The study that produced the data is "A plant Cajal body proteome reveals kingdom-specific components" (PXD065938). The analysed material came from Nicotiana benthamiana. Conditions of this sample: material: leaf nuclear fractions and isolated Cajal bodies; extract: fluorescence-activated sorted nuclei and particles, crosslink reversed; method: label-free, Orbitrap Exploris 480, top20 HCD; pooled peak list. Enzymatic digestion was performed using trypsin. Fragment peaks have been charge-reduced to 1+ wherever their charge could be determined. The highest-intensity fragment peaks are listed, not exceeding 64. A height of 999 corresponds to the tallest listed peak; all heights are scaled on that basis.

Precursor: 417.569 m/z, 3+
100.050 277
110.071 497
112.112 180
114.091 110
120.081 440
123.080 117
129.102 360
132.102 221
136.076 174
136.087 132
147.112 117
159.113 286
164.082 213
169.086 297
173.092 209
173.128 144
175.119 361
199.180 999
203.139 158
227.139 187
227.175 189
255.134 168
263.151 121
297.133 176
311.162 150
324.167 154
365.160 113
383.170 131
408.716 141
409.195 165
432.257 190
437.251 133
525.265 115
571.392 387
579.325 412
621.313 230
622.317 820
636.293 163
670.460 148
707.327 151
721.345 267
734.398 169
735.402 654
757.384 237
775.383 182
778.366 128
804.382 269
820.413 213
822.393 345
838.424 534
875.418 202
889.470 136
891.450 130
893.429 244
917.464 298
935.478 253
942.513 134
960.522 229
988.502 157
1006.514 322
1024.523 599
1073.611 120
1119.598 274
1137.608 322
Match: LLSVHIM[Oxidation]HTAL
Match confidence: 0.95
Not ruled out: n/a
Formula: C56H95N15O15S
Bonds covered: 5 of 10
Measured neutral mass: 1249.685 Da
Ion assignments: 110.071 (imm(H)); 114.091 (y1-H2O+); 132.102 (y1+); 199.180 (a2+); 203.139 (y2+); 227.175 (b2+); 324.167 (internal SVH); 437.251 (internal LSVH); 820.413 (y7-H2O+); 838.424 (y7+); 960.522 (y9-CH4SO+); 1006.514 (y9-H2O+); 1024.523 (y9+); 1073.611 (y10-CH4SO+); 1119.598 (b10+); 1137.608 (y10+)